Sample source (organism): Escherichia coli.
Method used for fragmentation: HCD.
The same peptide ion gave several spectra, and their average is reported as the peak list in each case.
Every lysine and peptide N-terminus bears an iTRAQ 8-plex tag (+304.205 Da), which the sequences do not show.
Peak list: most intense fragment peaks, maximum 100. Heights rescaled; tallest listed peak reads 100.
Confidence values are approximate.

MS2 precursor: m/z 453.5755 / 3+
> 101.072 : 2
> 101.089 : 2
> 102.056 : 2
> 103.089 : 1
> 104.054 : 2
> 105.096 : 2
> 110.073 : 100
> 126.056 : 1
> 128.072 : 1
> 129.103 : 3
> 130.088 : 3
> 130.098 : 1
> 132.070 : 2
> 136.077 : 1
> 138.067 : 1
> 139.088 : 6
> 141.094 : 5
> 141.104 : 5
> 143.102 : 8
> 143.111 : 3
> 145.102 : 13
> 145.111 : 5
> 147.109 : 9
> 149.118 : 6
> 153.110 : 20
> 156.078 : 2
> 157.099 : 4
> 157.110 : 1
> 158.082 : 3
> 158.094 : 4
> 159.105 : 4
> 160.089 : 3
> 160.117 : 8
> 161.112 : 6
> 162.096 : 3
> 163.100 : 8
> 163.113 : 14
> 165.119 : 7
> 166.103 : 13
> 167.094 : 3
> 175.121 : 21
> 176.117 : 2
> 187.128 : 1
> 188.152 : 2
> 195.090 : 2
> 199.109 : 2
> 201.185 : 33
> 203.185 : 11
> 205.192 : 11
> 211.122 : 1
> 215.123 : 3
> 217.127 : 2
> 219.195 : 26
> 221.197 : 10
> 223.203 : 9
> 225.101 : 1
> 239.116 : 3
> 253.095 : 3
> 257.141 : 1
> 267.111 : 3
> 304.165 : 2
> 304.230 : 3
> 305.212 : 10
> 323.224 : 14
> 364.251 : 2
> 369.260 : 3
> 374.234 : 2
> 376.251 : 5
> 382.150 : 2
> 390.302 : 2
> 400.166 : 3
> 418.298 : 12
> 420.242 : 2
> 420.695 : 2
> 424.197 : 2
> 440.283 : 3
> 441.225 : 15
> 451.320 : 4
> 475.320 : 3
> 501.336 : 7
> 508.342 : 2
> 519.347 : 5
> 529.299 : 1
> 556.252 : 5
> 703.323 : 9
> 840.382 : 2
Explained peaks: 175.12 = y1 +R, 304.17 = y2 +E, 441.23 = y3 +H, 556.25 = y4 +D, 703.32 = y5 +F, 840.38 = y6 +H, 420.70 = y6^2, 418.30 = b1 +I, 519.35 = b2 +T, 157.11 = y1-H2O, 158.09 = y1-NH3, 424.20 = y3-NH3, 501.34 = b2-H2O, 390.30 = a1, 400.17 = int HFD, 102.06 = Imm-E, 110.07 = Imm-H, 305.21 = intact tag
Possible sequences:
#1 ITHFDHER | 0.99
Molecular formula: C53[13C]7H91N18[15N]O17 | Intensity explained: 37% | Bonds covered: 7 of 7 | Protein: Catalase HPII (katE, P21179) | Taxon: Escherichia coli | Residues whose order the peaks leave open: none